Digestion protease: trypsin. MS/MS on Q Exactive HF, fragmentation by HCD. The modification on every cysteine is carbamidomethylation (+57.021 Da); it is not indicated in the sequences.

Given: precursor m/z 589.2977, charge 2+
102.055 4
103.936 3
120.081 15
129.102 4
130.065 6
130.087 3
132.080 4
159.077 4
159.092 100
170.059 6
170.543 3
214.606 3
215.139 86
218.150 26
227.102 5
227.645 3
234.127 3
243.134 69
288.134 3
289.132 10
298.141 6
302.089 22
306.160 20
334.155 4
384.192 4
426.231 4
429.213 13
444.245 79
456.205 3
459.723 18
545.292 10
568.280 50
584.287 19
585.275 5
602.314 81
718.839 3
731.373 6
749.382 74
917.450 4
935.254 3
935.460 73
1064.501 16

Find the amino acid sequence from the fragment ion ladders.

Converting the precursor at m/z 589.2977 (2+) to neutral mass gives 1176.581 Da.

y ions read from the C-terminal end; the starting point is water plus a proton (19.018):
y2 218.150: +199.132 = possibly A + K
y4 444.245: +226.095 = possibly E + P
y5 545.292: +101.047 = T
y6 602.314: +57.022 = G
y7 749.382: +147.068 = F
y8 935.460: +186.078 = W
y9 1064.501: +129.041 = E
End of the y ladder to MH+: 113.09 = L/I

The b-ion series, read from the N-terminus, with a start of 1.007 (one proton):
b2 243.134: +242.127 = possibly E + L/I, or K + N
b3 429.213: +186.079 = W

Partial sequence: LEWFGT<gap 226.095><gap 199.132>. Each L may be isoleucine.

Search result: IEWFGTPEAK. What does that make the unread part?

226.095: PE, 226.095 by calculation
199.132: AK, 199.132 by calculation
Calculated mass 1176.582 Da; observed 1176.581 Da.

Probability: 99%
Fragment matches:
  218.150 y2
  444.245 y4
  545.292 y5
  602.314 y6
  749.382 y7
  935.460 y8
  1064.501 y9
  243.134 b2
  429.213 b3
  129.102 y1-H2O
  130.087 y1-NH3
  426.231 y4-H2O
  731.373 y7-H2O
  917.450 y8-H2O
  459.723 y8-NH3²⁺
  215.139 a2
  159.077 internal GT
  227.102 internal PE
  298.141 internal PEA
  306.160 internal WF-CO
  334.155 internal WF
  102.055 immonium E
  120.081 immonium F
  159.092 immonium W